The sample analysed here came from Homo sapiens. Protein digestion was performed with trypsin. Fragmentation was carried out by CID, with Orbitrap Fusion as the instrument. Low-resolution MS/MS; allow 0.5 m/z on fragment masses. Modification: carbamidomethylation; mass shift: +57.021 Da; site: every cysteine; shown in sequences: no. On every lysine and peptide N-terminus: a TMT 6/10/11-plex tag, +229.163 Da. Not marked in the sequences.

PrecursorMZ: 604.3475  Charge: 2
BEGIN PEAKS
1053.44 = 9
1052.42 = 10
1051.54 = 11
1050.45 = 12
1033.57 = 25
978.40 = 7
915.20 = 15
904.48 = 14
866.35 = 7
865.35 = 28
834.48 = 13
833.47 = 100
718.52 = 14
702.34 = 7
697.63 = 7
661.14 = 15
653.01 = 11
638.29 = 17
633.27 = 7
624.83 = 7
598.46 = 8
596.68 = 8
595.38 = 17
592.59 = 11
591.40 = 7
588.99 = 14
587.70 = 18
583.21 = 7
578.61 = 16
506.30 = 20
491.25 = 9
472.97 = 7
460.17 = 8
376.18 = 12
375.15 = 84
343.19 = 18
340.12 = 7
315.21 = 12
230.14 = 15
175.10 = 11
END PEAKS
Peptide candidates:
#1 IYVIDAER (98%)
Mods: only the fixed ones
Calculated mass: 1206.6811 Da
Precursor error: -0.6 ppm
Explained intensity: 59%
Cleavages seen: 6 of 7
Source protein: DENN domain-containing protein 3 (DENND3, A2RUS2)
Position in protein: 1149-1156
Organism: Homo sapiens
Explained peaks: [(833.47, "b_5"), (375.15, "y_3"), (865.35, "y_7"), (1033.57, "b_7"), (506.30, "b_2"), (343.19, "b_1"), (595.38, "prec-H2O++"), (718.52, "b_4"), (904.48, "b_6"), (834.48, "b_5 13C"), (376.18, "y_3 13C"), (315.21, "a_1"), (175.10, "y_1"), (702.34, "y_6"), (866.35, "y_7 13C")]